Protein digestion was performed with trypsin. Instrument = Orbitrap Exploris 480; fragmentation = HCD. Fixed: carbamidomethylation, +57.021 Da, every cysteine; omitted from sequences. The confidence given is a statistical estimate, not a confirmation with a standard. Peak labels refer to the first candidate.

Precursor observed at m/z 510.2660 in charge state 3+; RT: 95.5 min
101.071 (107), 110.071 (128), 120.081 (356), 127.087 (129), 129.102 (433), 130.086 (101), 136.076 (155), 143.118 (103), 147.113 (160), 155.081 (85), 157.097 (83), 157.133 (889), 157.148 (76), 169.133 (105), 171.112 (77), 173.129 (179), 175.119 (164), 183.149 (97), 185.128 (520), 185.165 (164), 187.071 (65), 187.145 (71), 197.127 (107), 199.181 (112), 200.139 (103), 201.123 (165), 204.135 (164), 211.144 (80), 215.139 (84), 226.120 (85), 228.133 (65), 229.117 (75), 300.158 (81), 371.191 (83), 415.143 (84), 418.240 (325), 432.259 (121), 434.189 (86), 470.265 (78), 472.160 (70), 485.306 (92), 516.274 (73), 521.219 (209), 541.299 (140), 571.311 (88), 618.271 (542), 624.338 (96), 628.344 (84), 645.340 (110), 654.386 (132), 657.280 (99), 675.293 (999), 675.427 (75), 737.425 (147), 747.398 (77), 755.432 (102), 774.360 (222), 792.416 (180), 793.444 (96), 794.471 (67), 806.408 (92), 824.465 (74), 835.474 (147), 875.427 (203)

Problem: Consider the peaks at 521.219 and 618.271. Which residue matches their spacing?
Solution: That is a gap of 97.052, so it matches proline (P) (residue mass 97.053).

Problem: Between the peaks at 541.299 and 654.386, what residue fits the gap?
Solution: A gap of 113.087 fits leucine or isoleucine (L/I), residue mass 113.084.

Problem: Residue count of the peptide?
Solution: Length: 16 residues.

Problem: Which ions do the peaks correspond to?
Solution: 147.113 [y1 +K], 204.135 [y2 +G], 434.189 [y4 +DD], 521.219 [y5 +S], 618.271 [y6 +P], 675.293 [y7 +G], 774.360 [y8 +V], 875.427 [y9 +T], 185.128 [b2 +AL], 371.191 [b4 +AD], 541.299 [b6 +LG], 654.386 [b7 +L], 755.432 [b8 +T], 129.102 [y1-H2O], 130.086 [y1-NH3], 657.280 [y7-H2O], 737.425 [b8-H2O], 157.133 [a2], 127.087 [internal GP-CO], 143.118 [internal LG-CO], 155.081 [internal GP], 157.097 [internal VG], 171.112 [internal LG], 173.129 [internal TV-CO], 187.071 [internal AD], 187.145 [internal LT-CO], 197.127 [internal LT-H2O], 201.123 [internal TV], 215.139 [internal LT], 229.117 [internal DL], 300.158 [internal LAD], 415.143 [internal PSDD]

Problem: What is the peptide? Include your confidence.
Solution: ALADLGLTVGPSDDGK [almost certain, 99%]